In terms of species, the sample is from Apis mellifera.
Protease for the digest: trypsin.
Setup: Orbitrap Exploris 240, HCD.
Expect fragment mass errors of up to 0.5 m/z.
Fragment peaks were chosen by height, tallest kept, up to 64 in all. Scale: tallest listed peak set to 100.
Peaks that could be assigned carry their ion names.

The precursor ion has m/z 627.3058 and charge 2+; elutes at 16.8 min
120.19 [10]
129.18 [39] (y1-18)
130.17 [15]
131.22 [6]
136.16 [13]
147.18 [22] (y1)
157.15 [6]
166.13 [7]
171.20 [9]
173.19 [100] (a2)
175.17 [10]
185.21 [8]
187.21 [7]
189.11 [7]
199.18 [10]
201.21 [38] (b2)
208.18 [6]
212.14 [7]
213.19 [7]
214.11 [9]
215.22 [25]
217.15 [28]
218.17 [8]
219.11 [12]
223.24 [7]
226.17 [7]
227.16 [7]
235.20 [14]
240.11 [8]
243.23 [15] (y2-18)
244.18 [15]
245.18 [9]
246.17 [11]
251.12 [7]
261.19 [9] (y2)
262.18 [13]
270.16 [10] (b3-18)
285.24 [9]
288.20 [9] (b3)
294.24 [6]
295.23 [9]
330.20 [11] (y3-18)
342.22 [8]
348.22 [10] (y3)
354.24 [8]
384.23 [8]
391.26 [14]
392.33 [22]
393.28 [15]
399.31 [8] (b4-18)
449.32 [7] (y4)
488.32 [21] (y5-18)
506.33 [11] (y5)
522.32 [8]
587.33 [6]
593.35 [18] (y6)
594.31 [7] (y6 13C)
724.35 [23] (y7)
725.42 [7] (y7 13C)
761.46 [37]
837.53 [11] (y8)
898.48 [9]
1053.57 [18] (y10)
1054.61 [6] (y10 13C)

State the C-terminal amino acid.
Lysine, K.

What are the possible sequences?
SISEIMSGTSNK
Confidence: 0.99
Other contenders: none

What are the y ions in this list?
y1, y2, y3, y4, y5, y6, y7, y8 and y10.